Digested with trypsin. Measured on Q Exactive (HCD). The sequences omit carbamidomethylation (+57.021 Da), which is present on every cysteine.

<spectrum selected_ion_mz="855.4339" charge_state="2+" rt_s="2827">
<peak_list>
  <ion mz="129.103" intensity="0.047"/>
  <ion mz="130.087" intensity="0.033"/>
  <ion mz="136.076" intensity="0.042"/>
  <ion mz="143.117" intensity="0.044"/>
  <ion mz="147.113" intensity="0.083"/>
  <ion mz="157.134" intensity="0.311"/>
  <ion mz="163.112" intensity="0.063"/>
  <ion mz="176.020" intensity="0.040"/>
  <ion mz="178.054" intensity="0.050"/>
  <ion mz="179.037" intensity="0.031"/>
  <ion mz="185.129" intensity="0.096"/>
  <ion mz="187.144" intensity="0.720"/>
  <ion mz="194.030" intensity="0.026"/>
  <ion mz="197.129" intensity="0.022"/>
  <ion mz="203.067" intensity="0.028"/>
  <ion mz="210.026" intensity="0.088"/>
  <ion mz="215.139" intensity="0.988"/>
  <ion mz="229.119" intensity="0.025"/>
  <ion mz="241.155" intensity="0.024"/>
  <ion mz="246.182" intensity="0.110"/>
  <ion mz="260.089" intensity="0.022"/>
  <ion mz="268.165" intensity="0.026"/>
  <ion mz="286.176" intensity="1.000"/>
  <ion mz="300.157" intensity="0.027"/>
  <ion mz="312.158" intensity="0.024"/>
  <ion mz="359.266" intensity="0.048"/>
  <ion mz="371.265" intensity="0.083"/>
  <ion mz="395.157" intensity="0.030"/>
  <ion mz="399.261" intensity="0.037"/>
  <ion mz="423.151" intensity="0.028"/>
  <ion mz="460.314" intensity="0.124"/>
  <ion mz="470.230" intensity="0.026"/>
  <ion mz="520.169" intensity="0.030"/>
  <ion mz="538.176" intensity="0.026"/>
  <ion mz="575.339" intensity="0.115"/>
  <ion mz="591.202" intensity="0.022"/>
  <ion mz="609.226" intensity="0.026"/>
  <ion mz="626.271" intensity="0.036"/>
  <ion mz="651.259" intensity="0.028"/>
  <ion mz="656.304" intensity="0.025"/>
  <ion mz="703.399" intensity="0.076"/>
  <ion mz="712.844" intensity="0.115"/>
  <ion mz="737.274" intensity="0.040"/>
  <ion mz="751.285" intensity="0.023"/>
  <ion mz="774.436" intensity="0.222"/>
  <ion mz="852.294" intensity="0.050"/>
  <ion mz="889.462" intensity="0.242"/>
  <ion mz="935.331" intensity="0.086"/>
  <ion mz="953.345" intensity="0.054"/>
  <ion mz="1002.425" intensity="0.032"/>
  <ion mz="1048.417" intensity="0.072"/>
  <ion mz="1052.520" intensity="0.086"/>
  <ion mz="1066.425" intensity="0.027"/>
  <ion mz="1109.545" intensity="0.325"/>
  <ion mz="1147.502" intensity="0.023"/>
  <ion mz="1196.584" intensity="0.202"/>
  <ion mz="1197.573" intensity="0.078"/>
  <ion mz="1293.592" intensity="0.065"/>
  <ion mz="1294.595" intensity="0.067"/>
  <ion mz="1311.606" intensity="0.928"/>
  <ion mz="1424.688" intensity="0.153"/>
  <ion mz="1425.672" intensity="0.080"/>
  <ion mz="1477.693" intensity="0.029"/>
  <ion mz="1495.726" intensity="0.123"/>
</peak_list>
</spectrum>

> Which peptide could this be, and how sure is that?
1) TLAIN(+0.98)SGYDAQDTIVK (0.99)

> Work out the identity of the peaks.
129.103 [y1-18], 130.087 [y1-17], 136.076 [immonium Y], 147.113 [y1], 157.134 [int. LA-28], 185.129 [int. LA], 187.144 [a2], 197.129 [b2-18], 203.067 [int. N(+0.98)S], 215.139 [b2], 229.119 [int. IN(+0.98)], 246.182 [y2], 260.089 [int. N(+0.98)SG], 268.165 [b3-18], 286.176 [b3], 300.157 [int. AIN(+0.98)], 359.266 [y3], 371.265 [a4], 399.261 [b4], 423.151 [int. N(+0.98)SGY], 460.314 [y4], 575.339 [y5], 656.304 [y12^2+], 703.399 [y6], 712.844 [y13^2+], 774.436 [y7], 889.462 [y8], 1052.520 [y9], 1109.545 [y10], 1196.584 [y11], 1293.592 [y12-18], 1294.595 [y12-18 13C], 1311.606 [y12], 1424.688 [y13], 1495.726 [y14]